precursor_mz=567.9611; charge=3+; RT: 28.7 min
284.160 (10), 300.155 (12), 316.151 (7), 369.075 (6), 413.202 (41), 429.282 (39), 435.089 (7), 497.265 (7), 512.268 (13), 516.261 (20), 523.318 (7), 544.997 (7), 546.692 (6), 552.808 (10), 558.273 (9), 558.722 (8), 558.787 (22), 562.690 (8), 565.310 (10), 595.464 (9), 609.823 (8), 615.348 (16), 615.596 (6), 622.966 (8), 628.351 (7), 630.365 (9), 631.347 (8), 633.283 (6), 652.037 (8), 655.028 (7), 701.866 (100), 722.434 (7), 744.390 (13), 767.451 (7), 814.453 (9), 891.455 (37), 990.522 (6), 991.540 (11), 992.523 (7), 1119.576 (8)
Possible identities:
- DAIPSVEVFEGEPGKK, almost certain, 99%
Mods: none | Theoretical neutral mass: 1700.8621 Da | Explained intensity: 54% | Backbone bonds with an ion: 8 of 15 | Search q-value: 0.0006 | Protein's organism: Mus musculus
Annotated peaks:
internal PSV	284.16
b3	300.16
internal SVE	316.15
internal PSVE	413.20
y4	429.28
y11++	609.82
y6	615.35
y13++	701.87
y7	744.39
y8	891.46
y9	990.52
y10	1119.58

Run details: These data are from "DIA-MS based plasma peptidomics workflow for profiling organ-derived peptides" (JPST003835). The sample was obtained from Mus musculus. Experimental condition: material: kidney; extract: endogenous peptide extract. Note that the peptides were measured with no protease digestion. Data were collected on timsTOF HT.